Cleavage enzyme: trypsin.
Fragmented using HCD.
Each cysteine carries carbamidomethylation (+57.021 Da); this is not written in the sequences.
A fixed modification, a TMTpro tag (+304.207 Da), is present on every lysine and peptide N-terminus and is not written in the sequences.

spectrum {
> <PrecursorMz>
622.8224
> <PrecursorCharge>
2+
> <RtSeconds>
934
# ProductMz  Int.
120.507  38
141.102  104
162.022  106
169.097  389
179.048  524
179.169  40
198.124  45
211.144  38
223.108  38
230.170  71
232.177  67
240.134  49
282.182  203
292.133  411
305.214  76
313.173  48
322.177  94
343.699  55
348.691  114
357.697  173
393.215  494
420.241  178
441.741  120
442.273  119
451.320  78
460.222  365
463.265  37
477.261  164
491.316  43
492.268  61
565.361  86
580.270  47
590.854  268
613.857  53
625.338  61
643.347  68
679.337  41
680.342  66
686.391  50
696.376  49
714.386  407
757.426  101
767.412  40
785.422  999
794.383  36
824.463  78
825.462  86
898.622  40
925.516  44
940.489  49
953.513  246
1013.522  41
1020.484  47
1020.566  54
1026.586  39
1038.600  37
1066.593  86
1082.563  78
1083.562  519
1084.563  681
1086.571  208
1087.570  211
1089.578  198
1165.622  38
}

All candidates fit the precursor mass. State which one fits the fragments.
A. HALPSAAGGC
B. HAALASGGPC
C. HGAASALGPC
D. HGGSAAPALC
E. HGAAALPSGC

HGGSAAPALC, labeled D. Tally of matched b and y ions: 3 for A, 3 for B, 3 for C, 13 for D and 3 for E.

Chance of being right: 99%
Peak assignments: b6 = 785.422; y1 = 179.048; b6 2+ = 393.215; y2 = 292.133; b5 = 714.386; int AP = 169.097; y4 = 460.222; b8 = 953.513; int PAL = 282.182; b5 2+ = 357.697; b8 2+ = 477.261; b7 2+ = 441.741; b1 = 442.273; b5-H2O 2+ = 348.691; int AP-CO = 141.102; a6 = 757.426; b9 = 1066.593; whole tag = 305.214; b4 = 643.347; b4-H2O = 625.338; a5 = 686.391; b5-H2O = 696.376; int AAP = 240.134; a8 = 925.516; b6-H2O = 767.412; a9 = 1038.600